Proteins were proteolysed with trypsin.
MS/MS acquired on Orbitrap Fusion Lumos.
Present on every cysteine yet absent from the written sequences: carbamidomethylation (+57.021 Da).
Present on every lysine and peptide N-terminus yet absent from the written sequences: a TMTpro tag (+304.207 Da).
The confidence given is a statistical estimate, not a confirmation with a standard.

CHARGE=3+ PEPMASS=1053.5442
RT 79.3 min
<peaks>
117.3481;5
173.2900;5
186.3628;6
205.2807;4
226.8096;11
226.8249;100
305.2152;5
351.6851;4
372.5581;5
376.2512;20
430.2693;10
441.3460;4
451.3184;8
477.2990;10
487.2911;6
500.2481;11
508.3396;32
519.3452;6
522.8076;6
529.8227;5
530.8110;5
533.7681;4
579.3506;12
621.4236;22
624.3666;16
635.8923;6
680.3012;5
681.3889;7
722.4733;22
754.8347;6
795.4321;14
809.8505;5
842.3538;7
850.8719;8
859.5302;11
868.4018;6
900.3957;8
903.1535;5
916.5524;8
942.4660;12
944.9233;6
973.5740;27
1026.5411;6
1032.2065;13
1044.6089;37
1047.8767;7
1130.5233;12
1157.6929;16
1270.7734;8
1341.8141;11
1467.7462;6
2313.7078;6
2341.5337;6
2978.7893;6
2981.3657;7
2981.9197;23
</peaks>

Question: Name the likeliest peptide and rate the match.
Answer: ATFGNM(+15.99)GMNDEETVALIAGGHTLGK (confidence 0.99)

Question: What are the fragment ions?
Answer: 305.2152 -> tag ion, 376.2512 -> b1, 430.2693 -> y5^2, 451.3184 -> y1, 477.2990 -> b2, 487.2911 -> y7^2, 508.3396 -> y2, 522.8076 -> y8^2, 579.3506 -> y9^2, 621.4236 -> y3, 624.3666 -> b3, 635.8923 -> y10^2, 681.3889 -> b4, 722.4733 -> y4, 795.4321 -> b5, 859.5302 -> y5, 916.5524 -> y6, 942.4660 -> b6, 973.5740 -> y7, 1032.2065 -> parent-CH4SO^3, 1044.6089 -> y8, 1130.5233 -> b8, 1157.6929 -> y9, 1270.7734 -> y10, 1341.8141 -> y11

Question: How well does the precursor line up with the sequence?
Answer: The theoretical value, m/z 1053.5417, yields a relative error of +2.4 ppm.

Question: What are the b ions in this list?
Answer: b1, b2, b3, b4, b5, b6 and b8.

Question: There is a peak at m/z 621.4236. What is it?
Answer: That's y3 at m/z 621.4236, in other words the last 3 residues (LGK), charge 1+.